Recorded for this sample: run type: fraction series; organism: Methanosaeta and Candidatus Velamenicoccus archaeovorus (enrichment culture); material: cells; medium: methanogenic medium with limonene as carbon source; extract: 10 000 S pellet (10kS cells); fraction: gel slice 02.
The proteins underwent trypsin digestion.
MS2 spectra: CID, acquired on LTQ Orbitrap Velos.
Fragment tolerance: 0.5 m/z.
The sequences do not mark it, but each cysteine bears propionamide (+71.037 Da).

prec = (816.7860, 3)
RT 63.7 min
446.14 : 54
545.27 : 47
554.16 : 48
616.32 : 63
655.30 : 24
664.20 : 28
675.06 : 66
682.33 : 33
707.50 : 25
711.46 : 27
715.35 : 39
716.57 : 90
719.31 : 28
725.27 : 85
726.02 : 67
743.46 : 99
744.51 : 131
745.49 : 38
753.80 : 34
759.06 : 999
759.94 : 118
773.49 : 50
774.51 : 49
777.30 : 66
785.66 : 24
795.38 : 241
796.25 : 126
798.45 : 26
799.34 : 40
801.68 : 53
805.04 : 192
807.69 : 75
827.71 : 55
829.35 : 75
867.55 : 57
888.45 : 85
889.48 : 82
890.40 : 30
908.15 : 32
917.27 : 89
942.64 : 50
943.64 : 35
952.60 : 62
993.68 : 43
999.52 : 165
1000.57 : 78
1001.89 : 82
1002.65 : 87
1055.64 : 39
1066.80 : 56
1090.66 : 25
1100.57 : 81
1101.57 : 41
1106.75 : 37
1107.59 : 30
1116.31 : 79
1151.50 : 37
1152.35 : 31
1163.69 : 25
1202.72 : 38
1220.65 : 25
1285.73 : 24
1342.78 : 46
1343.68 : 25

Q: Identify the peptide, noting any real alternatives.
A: ERPDALLPTLGGQTGLNVAVEVAK, high

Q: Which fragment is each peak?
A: 446.14: y4, 545.27: y5, 616.32: y6, 682.33: b6, 715.35: y7, 716.57: b14-H2O^2, 725.27: b14^2, 795.38: b7, 796.25: b7 13C, 829.35: y8, 867.55: b17^2, 917.27: b18^2, 942.64: y9, 943.64: y9 13C, 952.60: b19^2, 999.52: y10, 1000.57: y10 13C, 1001.89: b20^2, 1100.57: y11, 1101.57: y11 13C, 1163.69: b11, 1220.65: b12, 1285.73: y13, 1342.78: y14, 1343.68: y14 13C

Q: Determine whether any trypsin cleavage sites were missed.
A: Zero.

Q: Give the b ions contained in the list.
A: b6, b7, b11, b12, b14, b17, b18, b19 and b20.